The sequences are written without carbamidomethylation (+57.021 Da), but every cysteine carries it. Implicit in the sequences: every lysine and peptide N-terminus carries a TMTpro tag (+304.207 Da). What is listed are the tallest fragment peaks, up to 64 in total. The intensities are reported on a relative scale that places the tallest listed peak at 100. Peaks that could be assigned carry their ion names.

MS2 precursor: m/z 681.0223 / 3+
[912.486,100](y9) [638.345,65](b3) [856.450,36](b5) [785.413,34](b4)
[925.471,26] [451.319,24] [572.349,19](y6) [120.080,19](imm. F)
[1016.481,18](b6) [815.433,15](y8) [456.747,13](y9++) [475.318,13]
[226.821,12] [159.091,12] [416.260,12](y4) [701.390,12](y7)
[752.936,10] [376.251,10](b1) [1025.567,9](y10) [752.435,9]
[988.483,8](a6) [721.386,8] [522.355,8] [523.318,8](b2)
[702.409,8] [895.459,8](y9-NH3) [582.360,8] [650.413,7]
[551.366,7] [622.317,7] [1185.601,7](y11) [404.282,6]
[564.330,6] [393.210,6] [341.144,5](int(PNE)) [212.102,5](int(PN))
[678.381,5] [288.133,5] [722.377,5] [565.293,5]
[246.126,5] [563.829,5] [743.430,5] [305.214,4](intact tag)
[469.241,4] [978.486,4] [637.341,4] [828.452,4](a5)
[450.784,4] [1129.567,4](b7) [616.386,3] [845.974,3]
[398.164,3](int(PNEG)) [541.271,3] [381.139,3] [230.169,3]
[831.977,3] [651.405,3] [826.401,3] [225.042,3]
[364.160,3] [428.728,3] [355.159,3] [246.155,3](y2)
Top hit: AFDFACLPNEGVGLAR
P(correct): 0.99
Modified residues: only the fixed ones; Theoretical neutral mass: 2040.0423 Da; Cleavages seen: 12 of 15; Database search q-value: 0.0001; Neutral mass: 2040.045 Da; Order not shown by the fragments: G11-V12, G13-L14, A15-R16

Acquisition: The digestion used trypsin. Analysis was carried out on Orbitrap Fusion Lumos.